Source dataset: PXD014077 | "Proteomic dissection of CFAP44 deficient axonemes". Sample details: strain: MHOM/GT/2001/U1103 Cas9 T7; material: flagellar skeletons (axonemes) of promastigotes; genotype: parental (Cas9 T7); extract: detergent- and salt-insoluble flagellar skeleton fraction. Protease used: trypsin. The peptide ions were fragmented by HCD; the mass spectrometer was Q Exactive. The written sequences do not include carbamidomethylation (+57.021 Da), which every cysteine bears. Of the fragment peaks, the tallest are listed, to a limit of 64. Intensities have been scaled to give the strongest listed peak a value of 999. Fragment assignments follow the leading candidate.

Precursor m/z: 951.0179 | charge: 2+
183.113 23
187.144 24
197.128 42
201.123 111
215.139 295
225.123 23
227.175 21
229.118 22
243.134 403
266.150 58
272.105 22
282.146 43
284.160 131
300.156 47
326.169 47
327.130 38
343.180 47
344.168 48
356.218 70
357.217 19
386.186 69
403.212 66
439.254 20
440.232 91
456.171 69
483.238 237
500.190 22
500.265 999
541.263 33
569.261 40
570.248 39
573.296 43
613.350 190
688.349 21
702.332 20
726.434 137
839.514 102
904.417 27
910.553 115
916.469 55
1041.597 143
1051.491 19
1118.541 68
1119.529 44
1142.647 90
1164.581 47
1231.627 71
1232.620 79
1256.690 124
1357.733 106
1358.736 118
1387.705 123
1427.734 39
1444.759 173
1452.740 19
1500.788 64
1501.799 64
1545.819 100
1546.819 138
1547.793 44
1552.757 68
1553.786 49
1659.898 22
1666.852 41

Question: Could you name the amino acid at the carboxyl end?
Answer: Arginine (R).

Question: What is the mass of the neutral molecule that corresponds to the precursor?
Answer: Computed: 1900.021 Da. Method: (m/z − 1.00728) × 2.

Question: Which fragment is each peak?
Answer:
y4: 500.265
b2: 243.134
a2: 215.139
y4-NH3: 483.238
y5: 613.350
y13: 1444.759
y9: 1041.597
y14 iso1: 1546.819
y6: 726.434
y11: 1256.690
y12 iso1: 1358.736
y8: 910.553
y12: 1357.733
y7: 839.514
y14: 1545.819
y10: 1142.647
b3: 356.218
y3-NH3: 386.186
y3: 403.212
y13-NH3: 1427.734
b2-H2O: 225.123
internal LL: 227.175
b4-H2O: 439.254

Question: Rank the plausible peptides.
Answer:
1. LELTSTNTMALLLPPMR (99%)